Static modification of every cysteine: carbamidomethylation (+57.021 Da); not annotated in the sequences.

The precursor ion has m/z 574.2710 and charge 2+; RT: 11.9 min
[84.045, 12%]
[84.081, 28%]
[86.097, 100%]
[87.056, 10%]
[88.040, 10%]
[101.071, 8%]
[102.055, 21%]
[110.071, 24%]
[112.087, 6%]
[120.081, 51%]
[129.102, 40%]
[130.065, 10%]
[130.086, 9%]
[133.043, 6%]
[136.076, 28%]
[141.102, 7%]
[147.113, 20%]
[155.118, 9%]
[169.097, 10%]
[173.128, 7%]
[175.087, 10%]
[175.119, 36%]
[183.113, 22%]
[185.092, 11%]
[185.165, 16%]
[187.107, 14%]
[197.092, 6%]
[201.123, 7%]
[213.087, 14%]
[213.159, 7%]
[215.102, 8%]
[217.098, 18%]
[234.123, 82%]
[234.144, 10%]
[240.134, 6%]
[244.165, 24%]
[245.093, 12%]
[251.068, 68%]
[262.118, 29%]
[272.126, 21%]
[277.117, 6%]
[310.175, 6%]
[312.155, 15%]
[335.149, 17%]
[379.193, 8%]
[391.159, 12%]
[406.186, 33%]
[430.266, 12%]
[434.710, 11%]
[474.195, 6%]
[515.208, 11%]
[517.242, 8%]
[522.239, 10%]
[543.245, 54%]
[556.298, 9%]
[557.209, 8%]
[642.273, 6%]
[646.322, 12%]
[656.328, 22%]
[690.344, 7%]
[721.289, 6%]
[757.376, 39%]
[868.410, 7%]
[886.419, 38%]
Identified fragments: imm. L/I (86.097), a2 (234.123), y4 (543.245), imm. F (120.081), y6 (757.376), y7 (886.419), y1 (175.119), y3 (406.186), b2 (262.118), imm. H (110.071), y5 (656.328), imm. E (102.055), y4 2+ (272.126), y2 (335.149), b2-NH3 (245.093), imm. E-H2O (84.045), b3 (391.159), y7-H2O 2+ (434.710), a1 (87.056), y8 2+ (517.242), y6 2+ (379.193), y7-H2O (868.410), imm. R-NH3 (112.087), internal FE (277.117), b4-H2O (474.195), imm. C(cam) (133.043)
Candidates, best first:
#1 NFETLHACR (firm)
Mods: only the fixed ones; Theoretical neutral mass: 1146.5240 Da; Intensity explained: 56%; Bond coverage: 8 of 8; Peptide ends: one end was not made by the enzyme; Order not fixed by the main ion series: none

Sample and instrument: Proteins of the sea anemone Heteractis magnifica tentacle and column were profiled by integrating transcriptome and shotgun proteomics to catalogue venom and functional protein families. This deposit holds tissue proteome runs; the tissues were compared descriptively. Sample conditions: organism: Heteractis magnifica; material: tentacle tissue. Digestion was done with trypsin. Mass spectrometer Q Exactive, fragmentation HCD.